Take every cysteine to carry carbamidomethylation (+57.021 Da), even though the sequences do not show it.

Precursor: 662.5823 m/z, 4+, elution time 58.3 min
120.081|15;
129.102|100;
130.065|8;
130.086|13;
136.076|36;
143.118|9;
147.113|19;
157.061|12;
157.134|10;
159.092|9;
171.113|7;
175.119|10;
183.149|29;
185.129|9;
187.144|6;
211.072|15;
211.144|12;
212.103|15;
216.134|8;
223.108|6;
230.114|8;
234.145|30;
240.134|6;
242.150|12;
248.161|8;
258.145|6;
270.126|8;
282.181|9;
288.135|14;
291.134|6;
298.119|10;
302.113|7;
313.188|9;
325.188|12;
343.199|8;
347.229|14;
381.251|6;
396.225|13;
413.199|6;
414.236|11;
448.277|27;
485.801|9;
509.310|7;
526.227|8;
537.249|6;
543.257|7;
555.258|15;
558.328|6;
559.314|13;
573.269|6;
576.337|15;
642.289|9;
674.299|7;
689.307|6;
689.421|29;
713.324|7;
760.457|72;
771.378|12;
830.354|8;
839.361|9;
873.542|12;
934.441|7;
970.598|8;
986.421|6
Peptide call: EWKESAGTDMKENGNPLALQTLSK, highly likely, 90%
PTMs: none | Bond coverage: 10 of 23 | Protein: Lipoprotein (TDE_0186, Q73RA5) | Organism: Treponema denticola | Measured neutral mass: 2646.300 Da | Residues the ladder does not order: E1-E4, S5-N15
Identified fragments: 147.113 [y1], 234.145 [y2], 347.229 [y3], 448.277 [y4], 576.337 [y5], 689.421 [y6], 760.457 [y7], 873.542 [y8], 970.598 [y9], 485.801 [y9 2+], 573.269 [b4], 839.361 [b15 2+], 129.102 [y1-H2O], 130.086 [y1-NH3], 216.134 [y2-H2O], 558.328 [y5-H2O], 559.314 [y5-NH3], 298.119 [b2-H2O], 555.258 [b4-H2O], 642.289 [b5-H2O], 713.324 [b6-H2O], 986.421 [b9-H2O], 830.354 [b15-H2O 2+], 288.135 [a2], 157.134 [internal LA-CO], 183.149 [internal PL-CO], 185.129 [internal LA], 211.144 [internal PL], 212.103 [internal NP], 230.114 [internal QT], 240.134 [internal KE-H2O], 242.150 [internal LQ], 258.145 [internal KE], 282.181 [internal PLA], 313.188 [internal ALQ], 325.188 [internal NPL], 343.199 [internal LQT], 396.225 [internal NPLA], 414.236 [internal ALQT], 159.092 [imm. W]

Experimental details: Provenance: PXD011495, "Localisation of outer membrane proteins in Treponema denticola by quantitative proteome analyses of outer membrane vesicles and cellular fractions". Sample origin: Treponema denticola ATCC 35405. Label-free proteomics of Treponema denticola outer membrane vesicles and cellular fractions to localise outer membrane proteins and lipoproteins. Whole cell samples are compared with other fractions across replicates. Sample details: strain: ATCC 35405. Protease for the digest: trypsin. The mass spectrometer used was Q Exactive, with HCD as the fragmentation method.